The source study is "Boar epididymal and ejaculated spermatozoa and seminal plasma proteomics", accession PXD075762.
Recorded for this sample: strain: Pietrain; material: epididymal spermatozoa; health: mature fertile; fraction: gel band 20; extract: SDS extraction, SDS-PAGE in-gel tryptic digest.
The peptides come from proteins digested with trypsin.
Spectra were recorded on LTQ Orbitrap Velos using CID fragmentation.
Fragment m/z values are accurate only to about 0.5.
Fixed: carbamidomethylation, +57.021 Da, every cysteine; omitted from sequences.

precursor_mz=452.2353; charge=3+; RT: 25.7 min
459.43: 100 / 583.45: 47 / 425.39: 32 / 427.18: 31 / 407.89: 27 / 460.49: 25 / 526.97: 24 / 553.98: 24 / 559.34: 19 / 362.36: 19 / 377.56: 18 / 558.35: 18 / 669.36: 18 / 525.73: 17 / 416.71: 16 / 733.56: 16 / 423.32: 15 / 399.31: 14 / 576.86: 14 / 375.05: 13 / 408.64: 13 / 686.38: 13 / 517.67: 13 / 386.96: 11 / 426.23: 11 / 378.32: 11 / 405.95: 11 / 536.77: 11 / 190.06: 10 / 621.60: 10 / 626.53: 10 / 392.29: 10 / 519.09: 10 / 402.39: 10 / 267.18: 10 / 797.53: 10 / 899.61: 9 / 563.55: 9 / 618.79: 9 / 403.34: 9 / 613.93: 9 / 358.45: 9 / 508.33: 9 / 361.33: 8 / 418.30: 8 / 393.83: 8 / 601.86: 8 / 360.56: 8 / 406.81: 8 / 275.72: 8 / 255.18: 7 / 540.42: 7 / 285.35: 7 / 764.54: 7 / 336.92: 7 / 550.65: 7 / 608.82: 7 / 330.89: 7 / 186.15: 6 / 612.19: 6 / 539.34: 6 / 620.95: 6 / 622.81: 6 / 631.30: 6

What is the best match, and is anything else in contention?
  (ac)-M(ox)EHGVGKVGGLGR, 99%

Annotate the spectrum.
y4 at 402.39; y5 +G at 459.43; y6 +V at 558.35; y7 +K at 686.38; y10 +GVG at 899.61; y11++ +H at 519.09; y12++ +E at 583.45; b1 +(ac)-M(ox) at 190.06; b5 at 612.19; b6 +G at 669.36; b7 +K at 797.53; b7++ at 399.31; y5 13C at 460.49

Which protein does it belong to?
Sepiapterin reductase (SPR, A0A480ZCU6), residues 1 to 13 (not unique: other genes encoding it, 3).

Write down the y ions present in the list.
y4, y5, y6, y7, y10, y11 and y12.